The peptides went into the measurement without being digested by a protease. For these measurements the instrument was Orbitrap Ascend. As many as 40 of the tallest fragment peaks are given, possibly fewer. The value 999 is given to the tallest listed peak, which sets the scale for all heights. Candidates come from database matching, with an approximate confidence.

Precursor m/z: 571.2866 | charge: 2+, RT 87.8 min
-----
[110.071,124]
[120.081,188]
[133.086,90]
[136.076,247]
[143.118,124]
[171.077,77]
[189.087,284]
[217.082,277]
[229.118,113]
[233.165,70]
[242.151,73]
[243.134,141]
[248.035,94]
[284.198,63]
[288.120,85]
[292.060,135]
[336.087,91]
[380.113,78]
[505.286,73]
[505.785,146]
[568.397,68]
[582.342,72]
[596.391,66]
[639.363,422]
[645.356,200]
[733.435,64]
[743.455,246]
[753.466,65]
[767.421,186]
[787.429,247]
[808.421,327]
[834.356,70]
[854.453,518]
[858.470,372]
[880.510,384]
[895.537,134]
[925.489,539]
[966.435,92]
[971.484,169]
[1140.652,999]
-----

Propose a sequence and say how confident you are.
SEASQGFRFL
Probability correct: 0.99
Other candidates: nothing close

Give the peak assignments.
* 120.081 = F immonium
* 189.087 = a2
* 217.082 = b2
* 288.120 = b3
* 582.342 = y4
* 639.363 = y5
* 767.421 = y6
* 854.453 = y7
* 925.489 = y8